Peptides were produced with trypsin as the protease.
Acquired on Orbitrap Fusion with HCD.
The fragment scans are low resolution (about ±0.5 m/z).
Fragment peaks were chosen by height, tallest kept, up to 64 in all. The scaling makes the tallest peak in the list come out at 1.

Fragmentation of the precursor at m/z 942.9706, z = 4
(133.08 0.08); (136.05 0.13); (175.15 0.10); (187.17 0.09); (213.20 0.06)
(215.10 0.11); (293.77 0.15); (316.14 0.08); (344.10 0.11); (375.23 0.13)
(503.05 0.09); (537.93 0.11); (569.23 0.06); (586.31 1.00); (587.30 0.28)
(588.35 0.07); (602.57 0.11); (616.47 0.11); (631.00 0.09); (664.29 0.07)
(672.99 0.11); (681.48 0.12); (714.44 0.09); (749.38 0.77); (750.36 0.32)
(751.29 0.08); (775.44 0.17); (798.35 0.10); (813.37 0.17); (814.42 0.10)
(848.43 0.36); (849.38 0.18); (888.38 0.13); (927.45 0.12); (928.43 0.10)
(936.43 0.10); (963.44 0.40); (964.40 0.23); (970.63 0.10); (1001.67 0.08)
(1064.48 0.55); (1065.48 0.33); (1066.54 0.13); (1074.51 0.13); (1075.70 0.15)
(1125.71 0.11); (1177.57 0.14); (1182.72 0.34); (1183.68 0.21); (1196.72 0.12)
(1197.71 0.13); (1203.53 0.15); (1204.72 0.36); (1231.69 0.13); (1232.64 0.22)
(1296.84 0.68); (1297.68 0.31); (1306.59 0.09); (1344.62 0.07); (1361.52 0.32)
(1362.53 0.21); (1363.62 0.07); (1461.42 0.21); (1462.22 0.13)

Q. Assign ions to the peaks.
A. y1 = 175.15, y3 = 375.23, y5 = 586.31, y5^2 = 293.77, y6 = 749.38, y7 = 848.43, y8 = 963.44, y9 = 1064.48, y10 = 1177.57, y11 = 1306.59, y21^2 = 1204.72, b6 = 714.44, b7 = 813.37, b8 = 927.45, b9 = 1074.51, b9^2 = 537.93, b10 = 1203.53, b10^2 = 602.57, b11^2 = 631.00, b12 = 1361.52, b12^2 = 681.48, b19^2 = 1075.70, b21^2 = 1182.72, b23^2 = 1296.84, b25^3 = 936.43, b26^2 = 1461.42, y5-NH3 = 569.23, b2-H2O = 213.20, imm(Y) = 136.05, y5 isotope = 587.30, y6 isotope = 750.36, b7 isotope = 814.42, y7 isotope = 849.38, y8 isotope = 964.40, y9 isotope = 1065.48, b12 isotope = 1362.53

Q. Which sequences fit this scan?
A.
- TENNRVVNFEGTPDMIGKFVDVEITDVYPNSLR, probability 99%

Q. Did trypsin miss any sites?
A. The number of missed sites is 2: after R5 and K18.